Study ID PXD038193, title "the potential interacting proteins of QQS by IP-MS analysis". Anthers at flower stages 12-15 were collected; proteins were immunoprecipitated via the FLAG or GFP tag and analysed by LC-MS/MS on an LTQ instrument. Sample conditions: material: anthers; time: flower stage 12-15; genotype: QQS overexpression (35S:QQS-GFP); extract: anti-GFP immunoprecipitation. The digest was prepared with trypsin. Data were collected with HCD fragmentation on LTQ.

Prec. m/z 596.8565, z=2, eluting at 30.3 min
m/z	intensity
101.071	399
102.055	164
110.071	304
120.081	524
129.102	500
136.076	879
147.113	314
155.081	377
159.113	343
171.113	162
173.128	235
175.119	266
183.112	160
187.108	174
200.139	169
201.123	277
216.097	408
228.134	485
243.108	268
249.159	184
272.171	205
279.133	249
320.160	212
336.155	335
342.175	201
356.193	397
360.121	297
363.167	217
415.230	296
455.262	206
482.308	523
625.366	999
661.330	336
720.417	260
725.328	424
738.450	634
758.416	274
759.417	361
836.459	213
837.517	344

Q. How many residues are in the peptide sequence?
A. The peptide has 12 residues.

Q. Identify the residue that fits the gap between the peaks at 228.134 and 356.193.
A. A gap of 128.059 fits glutamine (Q), residue mass 128.059.

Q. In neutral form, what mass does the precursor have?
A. Using (m/z − 1.00728) × 2, the mass is 1191.698 Da.

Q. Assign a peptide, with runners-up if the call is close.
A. INQVLPIGGPGK (0.99)

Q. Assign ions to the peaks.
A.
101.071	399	imm Q
102.055	164	?
110.071	304	?
120.081	524	?
129.102	500	y1-H2O
136.076	879	?
147.113	314	y1
155.081	377	?
159.113	343	?
171.113	162	?
173.128	235	?
175.119	266	?
183.112	160	?
187.108	174	y2-NH3
200.139	169	a2
201.123	277	?
216.097	408	?
228.134	485	b2
243.108	268	?
249.159	184	?
272.171	205	?
279.133	249	?
320.160	212	?
336.155	335	?
342.175	201	internal NQV
356.193	397	b3
360.121	297	?
363.167	217	?
415.230	296	y5
455.262	206	b4
482.308	523	?
625.366	999	y7
661.330	336	?
720.417	260	?
725.328	424	?
738.450	634	y8
758.416	274	?
759.417	361	?
836.459	213	?
837.517	344	y9

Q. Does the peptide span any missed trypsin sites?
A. Zero missed sites.

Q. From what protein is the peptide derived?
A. Divinyl chlorophyllide a 8-vinyl-reductase, chloroplastic (DVR, Q1H537), residues 297 to 308; it is shared, with other genes numbering 1.

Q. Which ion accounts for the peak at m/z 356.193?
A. That peak, m/z 356.193, is b3: the first 3 residues (INQ), charge 1+.